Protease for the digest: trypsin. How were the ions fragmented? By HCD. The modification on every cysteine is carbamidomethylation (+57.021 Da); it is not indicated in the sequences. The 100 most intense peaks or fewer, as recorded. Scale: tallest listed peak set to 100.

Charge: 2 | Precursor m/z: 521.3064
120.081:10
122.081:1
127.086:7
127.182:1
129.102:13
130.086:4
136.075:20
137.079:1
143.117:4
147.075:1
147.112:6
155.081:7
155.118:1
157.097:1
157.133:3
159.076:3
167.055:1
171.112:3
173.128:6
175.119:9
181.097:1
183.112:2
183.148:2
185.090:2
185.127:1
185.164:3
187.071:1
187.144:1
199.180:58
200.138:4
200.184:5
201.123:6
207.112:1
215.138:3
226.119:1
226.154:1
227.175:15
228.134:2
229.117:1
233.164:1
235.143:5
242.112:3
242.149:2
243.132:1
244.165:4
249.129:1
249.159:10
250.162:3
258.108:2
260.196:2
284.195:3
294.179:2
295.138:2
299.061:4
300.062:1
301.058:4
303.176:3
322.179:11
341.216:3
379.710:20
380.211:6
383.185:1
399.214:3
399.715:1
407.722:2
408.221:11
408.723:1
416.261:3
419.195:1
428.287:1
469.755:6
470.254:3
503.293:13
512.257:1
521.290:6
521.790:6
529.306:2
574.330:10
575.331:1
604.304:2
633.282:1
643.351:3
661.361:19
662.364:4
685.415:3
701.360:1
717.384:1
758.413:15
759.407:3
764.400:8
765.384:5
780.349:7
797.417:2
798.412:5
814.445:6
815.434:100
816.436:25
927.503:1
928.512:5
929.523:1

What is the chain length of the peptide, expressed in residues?
Residues: 10.

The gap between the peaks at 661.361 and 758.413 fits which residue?
The match is proline (P): gap 97.052, residue mass 97.053.

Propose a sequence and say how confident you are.
1. LIGPSASLQR	0.99

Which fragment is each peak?
y(1) 175.119; y(2) 303.176; y(3) 416.261; y(4) 503.293; y(5) 574.330; y(6) 661.361; y(7) 758.413; y(7) 2+ 379.710; y(8) 815.434; y(8) 2+ 408.221; y(9) 928.512; b(2) 227.175; b(3) 284.195; y(6)-H2O 643.351; y(6)-H2O 2+ 322.179; y(8)-H2O 797.417; y(8)-NH3 798.412; y(8)-H2O 2+ 399.214; a(2) 199.180; int GP-CO 127.086; int IG-CO 143.117; int GP 155.081; int PS-CO 157.097; int SA 159.076; int IG 171.112; int SL-CO 173.128; int SL-H2O 183.112; int PS 185.090; int SL 201.123; int GPS 242.112; int LQ 242.149; a(2) isotope 200.184; y(7) 2+ isotope 380.211; y(8)-H2O 2+ isotope 399.715; y(8) 2+ isotope 408.723; y(5) isotope 575.331; y(6) isotope 662.364; y(8) isotope 816.436; y(9) isotope 929.523

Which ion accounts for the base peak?
The peak at m/z 815.434 comes from y(8), that is, the last 8 residues (GPSASLQR), charge 1+.

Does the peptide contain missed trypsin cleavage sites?
No site was missed.

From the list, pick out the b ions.
b2 and b3.

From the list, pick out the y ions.
y1, y2, y3, y4, y5, y6, y7, y8 and y9.